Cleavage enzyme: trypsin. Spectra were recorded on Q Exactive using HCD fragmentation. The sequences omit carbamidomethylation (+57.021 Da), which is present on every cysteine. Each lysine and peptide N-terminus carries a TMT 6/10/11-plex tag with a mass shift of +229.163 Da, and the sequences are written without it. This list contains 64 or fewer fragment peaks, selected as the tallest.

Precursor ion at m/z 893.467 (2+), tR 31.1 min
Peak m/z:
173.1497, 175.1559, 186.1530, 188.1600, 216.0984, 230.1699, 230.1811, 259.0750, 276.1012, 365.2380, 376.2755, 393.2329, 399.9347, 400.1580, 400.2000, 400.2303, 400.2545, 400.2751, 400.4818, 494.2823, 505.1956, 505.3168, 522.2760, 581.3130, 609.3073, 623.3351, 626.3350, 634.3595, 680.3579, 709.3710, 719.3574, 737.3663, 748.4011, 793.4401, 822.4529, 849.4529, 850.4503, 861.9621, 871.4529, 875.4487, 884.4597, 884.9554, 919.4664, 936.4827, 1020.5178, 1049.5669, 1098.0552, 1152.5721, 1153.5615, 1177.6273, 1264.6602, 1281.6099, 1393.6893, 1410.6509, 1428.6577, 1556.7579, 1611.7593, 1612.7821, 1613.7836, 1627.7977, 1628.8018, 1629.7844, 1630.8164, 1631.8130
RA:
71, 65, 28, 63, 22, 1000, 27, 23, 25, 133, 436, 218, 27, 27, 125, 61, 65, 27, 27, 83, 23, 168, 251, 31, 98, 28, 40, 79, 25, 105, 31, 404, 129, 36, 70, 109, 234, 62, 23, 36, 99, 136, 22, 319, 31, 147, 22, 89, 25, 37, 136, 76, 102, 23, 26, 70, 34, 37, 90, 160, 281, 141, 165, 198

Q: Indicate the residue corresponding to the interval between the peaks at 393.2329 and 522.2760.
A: gap=129.0431; residue=glutamate (E); residue mass=129.0426

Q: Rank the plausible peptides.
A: {"YESQLSTNEEK": "99%"}

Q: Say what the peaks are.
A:
  216.0984 internal SQ
  230.1699 intact tag
  365.2380 a1
  376.2755 y1
  393.2329 b1
  494.2823 a2
  505.3168 y2
  522.2760 b2
  581.3130 a3
  609.3073 b3
  634.3595 y3
  709.3710 a4
  719.3574 b4-H2O
  737.3663 b4
  748.4011 y4
  822.4529 a5
  849.4529 y5
  850.4503 b5
  884.4597 parent-H2O²⁺
  884.9554 parent-NH3²⁺
  919.4664 b6-H2O
  936.4827 y6
  1020.5178 b7-H2O
  1049.5669 y7
  1152.5721 b8
  1177.6273 y8
  1264.6602 y9
  1281.6099 b9
  1393.6893 y10
  1410.6509 b10

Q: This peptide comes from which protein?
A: Zinc transporter ZIP6 (Slc39a6, Q4V887), residues 459 to 469.

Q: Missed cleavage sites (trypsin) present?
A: Missed cleavages: none.

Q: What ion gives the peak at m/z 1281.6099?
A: Peak m/z 1281.6099 -> b9: the first 9 residues (YESQLSTNE), charge 1+.